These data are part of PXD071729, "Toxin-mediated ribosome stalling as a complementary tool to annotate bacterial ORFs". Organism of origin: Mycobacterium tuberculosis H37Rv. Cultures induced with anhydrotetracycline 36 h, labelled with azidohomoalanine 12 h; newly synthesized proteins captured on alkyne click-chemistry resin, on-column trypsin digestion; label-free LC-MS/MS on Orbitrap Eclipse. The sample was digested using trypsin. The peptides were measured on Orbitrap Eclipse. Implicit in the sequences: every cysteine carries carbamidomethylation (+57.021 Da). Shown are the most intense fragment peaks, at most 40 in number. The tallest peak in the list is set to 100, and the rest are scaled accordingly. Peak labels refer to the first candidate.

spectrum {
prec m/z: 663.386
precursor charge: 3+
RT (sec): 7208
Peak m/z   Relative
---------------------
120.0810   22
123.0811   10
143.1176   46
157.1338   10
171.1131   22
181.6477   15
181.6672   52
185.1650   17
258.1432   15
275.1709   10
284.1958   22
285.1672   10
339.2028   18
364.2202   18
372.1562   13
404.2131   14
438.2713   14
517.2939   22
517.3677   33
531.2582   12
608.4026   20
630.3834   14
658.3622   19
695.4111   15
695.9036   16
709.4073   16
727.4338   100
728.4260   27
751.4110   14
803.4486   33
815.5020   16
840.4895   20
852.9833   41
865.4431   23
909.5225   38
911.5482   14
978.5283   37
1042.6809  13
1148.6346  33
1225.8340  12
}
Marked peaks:
  120.0810 immonium F
  143.1176 a2
  171.1131 b2
  258.1432 y2-NH3
  275.1709 y2
  284.1958 b3
  364.2202 y6 2+
  404.2131 y3
  517.2939 y4
  630.3834 y5
  727.4338 y6
  751.4110 y13-NH3 2+
  803.4486 y14 2+
  852.9833 y15 2+
  865.4431 b8
  909.5225 y16 2+
  911.5482 y8
  978.5283 b9
  1148.6346 b11
Rank 1: AVIVSEPFLVAIPILEQK + a sodium ion in place of a proton (+21.982 Da) (site open)
ID confidence: highly likely, 90%
Protein's organism: Mycobacterium tuberculosis